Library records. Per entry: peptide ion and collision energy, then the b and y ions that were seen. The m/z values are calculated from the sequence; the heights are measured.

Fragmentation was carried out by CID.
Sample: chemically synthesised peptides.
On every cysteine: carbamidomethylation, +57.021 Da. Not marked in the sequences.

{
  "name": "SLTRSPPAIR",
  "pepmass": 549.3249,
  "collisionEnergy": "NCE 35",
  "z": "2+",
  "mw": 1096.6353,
  "mz_values": [175.119, 201.123, 273.156, 277.176, 288.203, 302.171, 321.682, 359.240, 370.208, 398.743, 405.727, 449.267, 456.293, 458.272, 462.269, 505.809, 545.304, 553.346, 640.378, 642.357, 739.410, 796.479, 810.447, 897.526, 923.531, 1010.611],
  "intensity_values": [32.23, 6.60, 0.45, 2.63, 1.81, 5.08, 1.07, 5.50, 3.99, 10.89, 10.23, 11.68, 15.42, 48.24, 8.69, 5.11, 1.99, 48.05, 85.40, 7.77, 1.61, 1.14, 63.67, 6.31, 100.00, 0.26],
  "assignment": ["y1", "b2", "b5(2+)", "y5(2+)", "y2", "b3", "b6(2+)", "y3", "b7(2+)", "y7(2+)", "b8(2+)", "y8(2+)", "y4", "b4", "b9(2+)", "y9(2+)", "b5", "y5", "y6", "b6", "b7", "y7", "b8", "y8", "b9", "y9"]
}

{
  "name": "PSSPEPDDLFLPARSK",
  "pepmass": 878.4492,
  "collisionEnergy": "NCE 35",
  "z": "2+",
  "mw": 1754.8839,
  "mz_values": [272.124, 369.177, 390.246, 461.283, 466.290, 498.219, 523.803, 558.336, 581.317, 595.272, 629.843, 671.420, 694.364, 710.299, 742.891, 761.880, 786.407, 805.396, 818.488, 825.326, 829.923, 931.572, 938.410, 1046.599, 1085.479, 1161.626, 1198.563, 1258.679, 1295.615, 1366.652, 1387.722, 1484.774, 1522.754, 1571.806, 1609.786, 1658.838],
  "intensity_values": [2.14, 1.12, 2.22, 2.06, 0.37, 19.73, 2.11, 100.00, 1.18, 1.30, 36.55, 37.18, 3.30, 26.25, 68.07, 6.46, 58.94, 11.11, 21.04, 49.63, 14.45, 68.60, 5.06, 45.00, 7.98, 3.15, 31.40, 94.34, 1.08, 2.29, 5.13, 21.07, 1.44, 2.24, 0.93, 1.30],
  "assignment": ["b3", "b4", "y3", "y4", "y8(2+)", "b5", "y9(2+)", "y5", "y10(2+)", "b6", "y11(2+)", "y6", "y12(2+)", "b7", "y13(2+)", "b14(2+)", "y14(2+)", "b15(2+)", "y7", "b8", "y15(2+)", "y8", "b9", "y9", "b10", "y10", "b11", "y11", "b12", "b13", "y12", "y13", "b14", "y14", "b15", "y15"]
}

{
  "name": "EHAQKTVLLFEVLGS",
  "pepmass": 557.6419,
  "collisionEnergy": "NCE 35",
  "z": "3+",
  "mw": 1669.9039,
  "mz_values": [163.071, 169.577, 267.109, 276.155, 338.146, 348.177, 375.224, 397.711, 454.253, 466.204, 504.266, 510.795, 584.330, 594.299, 603.361, 648.851, 651.335, 695.347, 698.385, 702.909, 754.927, 764.419, 771.438, 783.438, 794.416, 877.503, 907.500, 976.571, 1020.584],
  "intensity_values": [2.45, 0.03, 1.49, 4.28, 0.69, 0.56, 1.87, 3.96, 6.89, 3.12, 11.43, 9.97, 9.17, 0.68, 0.35, 8.65, 2.33, 8.23, 44.60, 0.33, 100.00, 0.95, 0.26, 55.81, 0.97, 2.08, 0.30, 0.34, 0.38],
  "assignment": ["y2", "b3(2+)", "b2", "y3", "b3", "b6(2+)", "y4", "b7(2+)", "b8(2+)", "b4", "y5", "b9(2+)", "b10(2+)", "b5", "y11(2+)", "b11(2+)", "y6", "b6", "b12(2+)", "y13(2+)", "b13(2+)", "y7", "y14(2+)", "b14(2+)", "b7", "y8", "b8", "y9", "b9"]
}

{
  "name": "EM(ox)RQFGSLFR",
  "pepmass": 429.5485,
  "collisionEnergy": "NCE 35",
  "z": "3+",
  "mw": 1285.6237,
  "mz_values": [161.597, 175.119, 217.097, 261.655, 277.085, 290.166, 322.187, 363.700, 383.171, 427.730, 433.186, 435.271, 483.229, 505.780, 522.303, 556.763, 561.245, 579.298, 579.325, 708.313, 726.393, 765.335, 852.367, 854.452],
  "intensity_values": [0.19, 3.59, 0.92, 8.56, 1.23, 5.68, 46.17, 6.15, 5.29, 0.02, 2.09, 37.04, 2.75, 10.31, 69.09, 0.55, 28.39, 100.00, 100.00, 7.00, 8.01, 0.44, 0.26, 0.13],
  "assignment": ["y2(2+)", "y1", "b3(2+)", "y4(2+)", "b2", "y5(2+)", "y2", "y6(2+)", "b6(2+)", "y7(2+)", "b3", "y3", "b8(2+)", "y8(2+)", "y4", "b9(2+)", "b4", "y9(2+)", "y5", "b5", "y6", "b6", "b7", "y7"]
}

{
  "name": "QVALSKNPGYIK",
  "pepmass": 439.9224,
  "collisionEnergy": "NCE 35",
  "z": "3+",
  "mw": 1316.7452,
  "mz_values": [147.113, 212.134, 228.134, 260.197, 289.171, 299.171, 314.195, 346.192, 371.216, 410.240, 412.255, 423.260, 453.756, 480.282, 499.287, 510.298, 529.785, 545.816, 577.334, 586.327, 595.351, 627.382, 691.377, 741.425, 1058.563],
  "intensity_values": [3.69, 0.46, 9.39, 3.97, 60.40, 1.71, 2.68, 34.23, 1.93, 17.26, 2.91, 8.77, 100.00, 10.47, 1.42, 23.94, 3.01, 59.81, 59.38, 2.60, 5.40, 8.17, 10.69, 0.65, 0.12],
  "assignment": ["y1", "y3(2+)", "b2", "y2", "y5(2+)", "b3", "b6(2+)", "y6(2+)", "b7(2+)", "y7(2+)", "b4", "y3", "y8(2+)", "y4", "b5", "y9(2+)", "b10(2+)", "y10(2+)", "y5", "b11(2+)", "y11(2+)", "b6", "y6", "b7", "b10"]
}

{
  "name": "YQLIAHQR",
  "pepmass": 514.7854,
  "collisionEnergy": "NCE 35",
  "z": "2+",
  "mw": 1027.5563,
  "mz_values": [175.119, 256.140, 292.129, 303.178, 369.224, 405.213, 433.254, 440.236, 511.274, 518.297, 589.334, 624.358, 726.393, 737.442, 854.452, 865.500],
  "intensity_values": [8.45, 1.14, 66.46, 17.97, 19.35, 45.70, 13.06, 29.17, 17.81, 0.34, 5.03, 60.35, 13.90, 100.00, 5.43, 1.40],
  "assignment": ["y1", "y4(2+)", "b2", "y2", "y6(2+)", "b3", "y7(2+)", "y3", "y4", "b4", "b5", "y5", "b6", "y6", "b7", "y7"]
}

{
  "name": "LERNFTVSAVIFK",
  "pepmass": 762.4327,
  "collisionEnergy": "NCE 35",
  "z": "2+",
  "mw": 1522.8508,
  "mz_values": [243.134, 294.181, 381.201, 382.239, 399.235, 407.265, 474.251, 506.297, 506.334, 509.769, 513.278, 559.304, 563.319, 577.371, 615.846, 641.369, 660.346, 664.403, 689.380, 763.471, 860.462, 864.519, 947.495, 1011.587, 1018.532, 1117.600, 1125.630, 1230.684, 1281.731, 1377.753, 1410.774],
  "intensity_values": [1.13, 38.06, 1.21, 1.68, 4.25, 26.98, 4.21, 11.18, 11.18, 18.73, 3.90, 28.83, 2.27, 6.98, 6.98, 23.96, 7.09, 19.69, 5.62, 0.21, 17.58, 6.05, 8.01, 4.96, 32.54, 86.52, 6.73, 100.00, 0.98, 35.64, 0.44],
  "assignment": ["b2", "y2", "b6(2+)", "y7(2+)", "b3", "y3", "b8(2+)", "y9(2+)", "y4", "b9(2+)", "b4", "b10(2+)", "y10(2+)", "y5", "b11(2+)", "y11(2+)", "b5", "y6", "b12(2+)", "y7", "b7", "y8", "b8", "y9", "b9", "b10", "y10", "b11", "y11", "b12", "y12"]
}

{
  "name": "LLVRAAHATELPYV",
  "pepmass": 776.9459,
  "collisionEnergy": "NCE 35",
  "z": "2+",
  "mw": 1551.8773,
  "mz_values": [281.150, 326.244, 378.202, 381.243, 416.761, 465.240, 467.285, 482.345, 491.286, 531.806, 536.277, 553.382, 588.348, 614.328, 620.329, 624.419, 636.875, 663.862, 718.406, 720.404, 721.377, 761.478, 792.414, 832.515, 929.473, 933.563, 1000.510, 1062.605, 1071.547, 1175.690, 1227.648, 1439.801],
  "intensity_values": [2.15, 0.52, 33.08, 0.94, 1.23, 0.58, 2.83, 1.41, 7.00, 19.90, 0.26, 1.80, 22.80, 2.41, 1.17, 9.33, 14.76, 1.77, 41.60, 2.70, 3.93, 9.74, 0.83, 9.33, 5.56, 5.86, 0.91, 14.04, 1.28, 100.00, 0.21, 0.09],
  "assignment": ["y2", "b3", "y3", "b7(2+)", "b8(2+)", "y8(2+)", "b9(2+)", "b4", "y4", "b10(2+)", "y10(2+)", "b5", "b11(2+)", "y11(2+)", "y5", "b6", "b12(2+)", "y12(2+)", "b13(2+)", "y13(2+)", "y6", "b7", "y7", "b8", "y8", "b9", "y9", "b10", "y10", "b11", "y11", "y13"]
}

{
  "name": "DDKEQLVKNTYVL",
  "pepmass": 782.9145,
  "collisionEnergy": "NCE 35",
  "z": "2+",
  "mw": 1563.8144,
  "mz_values": [231.061, 231.170, 359.156, 369.213, 394.234, 475.289, 488.199, 495.281, 535.777, 539.319, 586.301, 603.840, 609.324, 616.257, 667.833, 667.888, 717.367, 725.401, 729.341, 737.419, 828.410, 836.488, 949.572, 956.505, 1070.548, 1077.630, 1171.595, 1206.673, 1334.659, 1334.768, 1433.727],
  "intensity_values": [1.54, 1.54, 2.49, 0.66, 1.21, 0.33, 7.25, 1.27, 1.76, 0.77, 3.30, 1.30, 2.54, 11.70, 59.52, 59.52, 75.00, 22.75, 20.26, 36.94, 100.00, 15.54, 8.87, 9.97, 3.62, 4.92, 8.67, 9.50, 13.22, 13.22, 0.39],
  "assignment": ["b2", "y2", "b3", "y6(2+)", "y3", "y8(2+)", "b4", "y4", "b9(2+)", "y9(2+)", "b10(2+)", "y10(2+)", "y5", "b5", "b11(2+)", "y11(2+)", "b12(2+)", "y12(2+)", "b6", "y6", "b7", "y7", "y8", "b8", "b9", "y9", "b10", "y10", "b11", "y11", "b12"]
}

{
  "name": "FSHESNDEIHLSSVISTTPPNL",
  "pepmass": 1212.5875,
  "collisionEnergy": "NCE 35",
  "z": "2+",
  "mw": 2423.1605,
  "mz_values": [343.198, 372.167, 440.250, 501.209, 541.298, 588.241, 642.346, 655.294, 698.810, 702.284, 729.378, 791.860, 817.311, 842.462, 848.402, 861.949, 891.918, 941.530, 942.442, 946.354, 962.487, 992.966, 1027.008, 1028.562, 1041.492, 1059.438, 1090.019, 1095.537, 1115.594, 1139.053, 1147.040, 1196.497, 1228.678, 1309.581, 1365.737, 1396.613, 1478.821, 1483.645, 1582.713, 1607.864, 1695.797, 1722.891, 1782.829, 1836.934, 1883.877, 1923.966, 1984.925],
  "intensity_values": [1.40, 0.23, 100.00, 2.92, 14.77, 1.95, 0.95, 0.12, 0.26, 0.83, 17.19, 0.84, 7.20, 13.09, 2.06, 0.16, 1.38, 2.27, 1.08, 6.63, 1.48, 7.79, 2.04, 4.44, 8.52, 17.93, 4.20, 22.18, 7.83, 1.75, 26.61, 11.14, 0.61, 26.71, 15.09, 10.71, 3.77, 3.56, 17.91, 5.91, 61.57, 2.44, 7.01, 1.09, 13.27, 7.03, 74.71],
  "assignment": ["y3", "b3", "y4", "b4", "y5", "b5", "y6", "b11(2+)", "b12(2+)", "b6", "y7", "b14(2+)", "b7", "y8", "b15(2+)", "y16(2+)", "b16(2+)", "y9", "b17(2+)", "b8", "y18(2+)", "b18(2+)", "y19(2+)", "y10", "b19(2+)", "b9", "b20(2+)", "y20(2+)", "y11", "y21(2+)", "b21(2+)", "b10", "y12", "b11", "y13", "b12", "y14", "b13", "b14", "y15", "b15", "y16", "b16", "y17", "b17", "y18", "b18"]
}

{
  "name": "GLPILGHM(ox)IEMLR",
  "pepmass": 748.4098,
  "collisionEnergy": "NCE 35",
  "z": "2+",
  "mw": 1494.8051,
  "mz_values": [268.166, 288.203, 381.250, 418.228, 419.243, 473.236, 494.334, 501.747, 539.292, 548.286, 551.355, 558.289, 604.812, 614.831, 661.354, 661.370, 663.357, 688.414, 719.899, 808.406, 835.449, 945.464, 948.534, 1002.486, 1077.576, 1115.570, 1208.617, 1228.654, 1321.701, 1325.707],
  "intensity_values": [1.83, 2.09, 4.94, 0.05, 5.07, 2.16, 4.85, 1.42, 0.30, 2.92, 2.83, 10.08, 1.07, 1.59, 4.53, 4.53, 100.00, 3.93, 3.50, 5.44, 1.47, 11.01, 1.66, 29.61, 3.51, 9.65, 1.39, 2.05, 3.03, 1.33],
  "assignment": ["b3", "y2", "b4", "b8(2+)", "y3", "y7(2+)", "b5", "y8(2+)", "b10(2+)", "y4", "b6", "y9(2+)", "b11(2+)", "y10(2+)", "b12(2+)", "y5", "y11(2+)", "b7", "y12(2+)", "y6", "b8", "y7", "b9", "y8", "b10", "y9", "b11", "y10", "b12", "y11"]
}

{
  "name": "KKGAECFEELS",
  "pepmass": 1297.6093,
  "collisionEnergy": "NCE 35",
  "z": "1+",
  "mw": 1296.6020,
  "mz_values": [385.256, 477.219, 514.298, 624.288, 674.329, 784.318, 821.397, 913.361, 950.440, 984.398, 1041.419, 1079.483, 1169.514, 1192.567],
  "intensity_values": [0.37, 0.16, 3.55, 0.20, 2.65, 0.34, 6.60, 0.21, 17.98, 0.22, 1.72, 33.01, 17.11, 100.00],
  "assignment": ["b4", "y4", "b5", "y5", "b6", "y6", "b7", "y7", "b8", "y8", "y9", "b9", "y10", "b10"]
}

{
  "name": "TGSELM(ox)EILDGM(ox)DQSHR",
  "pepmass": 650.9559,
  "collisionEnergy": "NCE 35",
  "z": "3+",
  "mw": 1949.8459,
  "mz_values": [200.109, 246.108, 264.138, 312.178, 375.151, 395.169, 399.210, 423.680, 481.193, 488.235, 527.268, 537.735, 594.277, 635.271, 642.295, 658.799, 764.313, 788.858, 789.331, 846.352, 853.380, 877.397, 888.874, 896.896, 925.406, 961.379, 990.481, 1074.463, 1105.508, 1187.547, 1424.592, 1552.651],
  "intensity_values": [3.02, 8.60, 4.94, 11.76, 14.12, 7.82, 6.74, 40.21, 14.86, 11.61, 13.77, 36.28, 51.07, 17.10, 69.92, 5.88, 5.48, 100.00, 100.00, 15.37, 64.70, 11.49, 27.25, 47.09, 32.89, 22.99, 3.85, 11.63, 3.29, 1.08, 1.28, 1.57],
  "assignment": ["y3(2+)", "b3", "y4(2+)", "y2", "b4", "y6(2+)", "y3", "y7(2+)", "y8(2+)", "b5", "y4", "y9(2+)", "y10(2+)", "b6", "y5", "y11(2+)", "b7", "y13(2+)", "y6", "y7", "y14(2+)", "b8", "b16(2+)", "y15(2+)", "y16(2+)", "y8", "b9", "y9", "b10", "y10", "b13", "b14"]
}

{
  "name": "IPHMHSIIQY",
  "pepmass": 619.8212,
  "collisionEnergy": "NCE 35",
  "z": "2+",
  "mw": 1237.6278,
  "mz_values": [182.081, 211.144, 310.140, 348.203, 352.171, 423.224, 446.223, 465.255, 479.243, 514.753, 529.284, 536.308, 563.279, 760.399, 816.419, 891.439, 929.503, 1028.498, 1057.561, 1125.551],
  "intensity_values": [12.35, 1.36, 7.19, 1.62, 0.27, 3.32, 0.11, 3.46, 0.12, 13.53, 100.00, 0.11, 1.82, 0.55, 5.69, 0.43, 6.33, 0.85, 62.26, 0.09],
  "assignment": ["y1", "b2", "y2", "b3", "b6(2+)", "y3", "y7(2+)", "b8(2+)", "b4", "y8(2+)", "b9(2+)", "y4", "y9(2+)", "y6", "b7", "y7", "b8", "y8", "b9", "y9"]
}